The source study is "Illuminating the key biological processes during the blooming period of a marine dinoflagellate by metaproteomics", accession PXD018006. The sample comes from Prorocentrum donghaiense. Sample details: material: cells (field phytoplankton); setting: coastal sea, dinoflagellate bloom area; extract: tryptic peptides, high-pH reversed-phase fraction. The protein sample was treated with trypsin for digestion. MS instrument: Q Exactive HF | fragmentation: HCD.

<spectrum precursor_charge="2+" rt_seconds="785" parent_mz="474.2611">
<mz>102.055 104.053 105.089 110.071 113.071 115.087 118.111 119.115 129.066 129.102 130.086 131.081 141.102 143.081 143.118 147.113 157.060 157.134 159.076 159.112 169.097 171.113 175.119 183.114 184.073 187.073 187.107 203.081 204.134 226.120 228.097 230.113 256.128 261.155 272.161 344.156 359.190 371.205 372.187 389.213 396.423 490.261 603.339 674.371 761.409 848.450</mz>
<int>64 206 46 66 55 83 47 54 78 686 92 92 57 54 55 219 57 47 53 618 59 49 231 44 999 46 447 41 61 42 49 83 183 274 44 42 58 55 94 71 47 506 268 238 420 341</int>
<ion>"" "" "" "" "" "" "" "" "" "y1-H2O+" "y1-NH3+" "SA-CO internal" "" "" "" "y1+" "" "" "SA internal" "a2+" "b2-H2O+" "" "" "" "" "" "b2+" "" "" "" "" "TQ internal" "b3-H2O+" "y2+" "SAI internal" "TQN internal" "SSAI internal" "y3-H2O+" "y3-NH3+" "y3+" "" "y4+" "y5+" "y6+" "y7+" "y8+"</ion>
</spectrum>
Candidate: VSSAITQNK [confident, 99%]
Elemental formula: C39H70N12O15
Share of listed intensity explained: 66%
Bonds covered: 8 of 8
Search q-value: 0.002
Source protein: dihydroxy-acid dehydratase (PCOR1329_LOCUS78487, A0ABN9XSH3)
Location: 21-29
Measured neutral mass: 946.508 Da
Residues whose order the peaks leave open: none